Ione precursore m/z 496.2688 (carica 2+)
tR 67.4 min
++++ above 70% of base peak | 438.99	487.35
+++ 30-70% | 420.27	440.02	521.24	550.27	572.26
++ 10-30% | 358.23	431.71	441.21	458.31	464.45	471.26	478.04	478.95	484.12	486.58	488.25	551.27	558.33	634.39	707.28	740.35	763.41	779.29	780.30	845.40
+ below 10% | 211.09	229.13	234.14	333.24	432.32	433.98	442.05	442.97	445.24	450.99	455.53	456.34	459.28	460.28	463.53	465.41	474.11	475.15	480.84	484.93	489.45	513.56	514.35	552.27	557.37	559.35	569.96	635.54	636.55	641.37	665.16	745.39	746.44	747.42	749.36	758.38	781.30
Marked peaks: p-H2O^2+ 487.35, y(5) 521.24, b(5) 572.26, y(4) 420.27, y(8)^2+ 431.71, y(6) 634.39, y(7) 763.41, b(4) 471.26, b(3) 358.23, b(8) 845.40, b(7)-H2O 740.35, b(2)-H2O 211.09, y(2) 234.14, b(7) 758.38, y(7)-H2O 745.39, y(3) 333.24, b(2) 229.13, y(6) iso1 635.54, b(6)-H2O 641.37
Assignment: (ac)-SVELTSVSK
Confidence in the match: 0.99
Alternatives: n/a
Calculated mass: 990.5233 Da | Intensity explained: 42% | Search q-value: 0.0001 | Organism: Magallana gigas | Observed mass: 990.523 Da

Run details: Species of origin: Magallana gigas. Conditions of this sample: material: gill mitochondria; extract: phosphoprotein-enriched mitochondrial proteins. The digestion used trypsin. The spectra were recorded with CID fragmentation. Fragments were measured at unit resolution, so match them within 0.5 m/z.